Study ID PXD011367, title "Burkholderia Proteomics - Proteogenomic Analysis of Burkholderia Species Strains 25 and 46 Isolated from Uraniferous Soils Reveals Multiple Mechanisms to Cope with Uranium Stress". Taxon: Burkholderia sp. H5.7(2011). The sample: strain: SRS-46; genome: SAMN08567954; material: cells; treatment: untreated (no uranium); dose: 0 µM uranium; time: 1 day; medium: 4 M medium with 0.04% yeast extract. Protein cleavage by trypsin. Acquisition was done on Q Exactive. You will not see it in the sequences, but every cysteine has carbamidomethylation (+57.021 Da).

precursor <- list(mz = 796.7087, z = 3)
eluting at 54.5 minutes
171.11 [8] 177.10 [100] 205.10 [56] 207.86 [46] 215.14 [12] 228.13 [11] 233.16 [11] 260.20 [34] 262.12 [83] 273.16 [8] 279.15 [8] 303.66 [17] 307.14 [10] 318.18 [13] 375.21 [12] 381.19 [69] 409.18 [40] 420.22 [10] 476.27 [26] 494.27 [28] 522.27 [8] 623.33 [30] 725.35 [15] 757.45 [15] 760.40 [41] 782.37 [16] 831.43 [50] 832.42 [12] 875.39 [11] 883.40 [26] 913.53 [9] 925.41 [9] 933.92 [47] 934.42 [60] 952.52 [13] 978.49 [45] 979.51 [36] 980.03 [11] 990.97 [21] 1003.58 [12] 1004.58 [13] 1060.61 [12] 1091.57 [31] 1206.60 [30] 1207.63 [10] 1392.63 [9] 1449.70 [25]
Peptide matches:
* GFGFITSDNGGEDLFAHFSEIK: firm, 99%
Elemental formula: C109H154N26O35; Mass error: -1.1 ppm; Intensity explained: 75%; Bonds covered: 14 of 21; Order taken from the database: G1-F2, T6-D8, G10-E12, S19-E20, I21-K22
Annotated peaks:
177.10	a2
262.12	b3
381.19	a4
934.42	y17++ isotope
205.10	b2
831.43	y7
933.92	y17++
978.49	y8
760.40	y6
409.18	b4
260.20	y2
1091.57	y9
1206.60	y10
623.33	y5
494.27	a5
476.27	y4
883.40	b17++
1449.70	y13
303.66	y5-NH3++
782.37	y14++
725.35	y13++
318.18	internal-GFI
215.14	internal-IT
925.41	y17-NH3++
522.27	b5